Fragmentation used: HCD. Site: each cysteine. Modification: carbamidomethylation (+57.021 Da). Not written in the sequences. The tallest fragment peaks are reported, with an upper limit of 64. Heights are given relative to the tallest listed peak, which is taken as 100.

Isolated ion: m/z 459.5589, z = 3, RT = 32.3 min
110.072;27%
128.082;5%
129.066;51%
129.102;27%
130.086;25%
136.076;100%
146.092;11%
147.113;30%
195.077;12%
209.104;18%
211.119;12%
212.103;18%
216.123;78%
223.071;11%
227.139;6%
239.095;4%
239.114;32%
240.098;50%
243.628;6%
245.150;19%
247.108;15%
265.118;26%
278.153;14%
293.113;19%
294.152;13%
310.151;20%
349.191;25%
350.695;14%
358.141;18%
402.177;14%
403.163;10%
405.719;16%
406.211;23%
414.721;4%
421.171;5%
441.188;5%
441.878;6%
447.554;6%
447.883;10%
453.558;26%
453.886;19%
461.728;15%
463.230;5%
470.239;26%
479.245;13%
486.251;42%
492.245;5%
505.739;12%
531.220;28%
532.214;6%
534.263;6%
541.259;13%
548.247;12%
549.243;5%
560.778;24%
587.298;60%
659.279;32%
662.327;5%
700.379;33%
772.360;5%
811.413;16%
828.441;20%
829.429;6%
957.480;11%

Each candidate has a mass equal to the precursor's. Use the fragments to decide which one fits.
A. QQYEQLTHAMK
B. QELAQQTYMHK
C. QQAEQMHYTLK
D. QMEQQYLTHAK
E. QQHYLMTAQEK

A, which is QQYEQLTHAMK. How many b and y ions match? 14 for A, 1 for B, 2 for C, 1 for D and 3 for E.

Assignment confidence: confident
Ion assignments: 110.072 [imm H] | 129.102 [y1-H2O] | 130.086 [y1-NH3] | 136.076 [imm Y] | 147.113 [y1] | 209.104 [int. HA] | 239.114 [b2-H2O] | 240.098 [b2-NH3] | 243.628 [y4^2] | 265.118 [int. YE-CO] | 278.153 [y2] | 293.113 [int. YE] | 294.152 [y5^2] | 310.151 [int. THA] | 349.191 [y3] | 350.695 [y6^2] | 402.177 [b3-H2O] | 403.163 [b3-NH3] | 405.719 [y7-H2O^2] | 406.211 [y7-NH3^2] | 414.721 [y7^2] | 421.171 [int. QYE] | 453.558 [prec-H2O^3] | 453.886 [prec-NH3^3] | 470.239 [y8-H2O^2] | 479.245 [y8^2] | 486.251 [y4] | 505.739 [b8-H2O^2] | 531.220 [b4-H2O] | 541.259 [b9-H2O^2] | 560.778 [y9^2] | 587.298 [y5] | 659.279 [b5-H2O] | 700.379 [y6] | 772.360 [b6-H2O] | 811.413 [y7-NH3] | 828.441 [y7] | 957.480 [y8]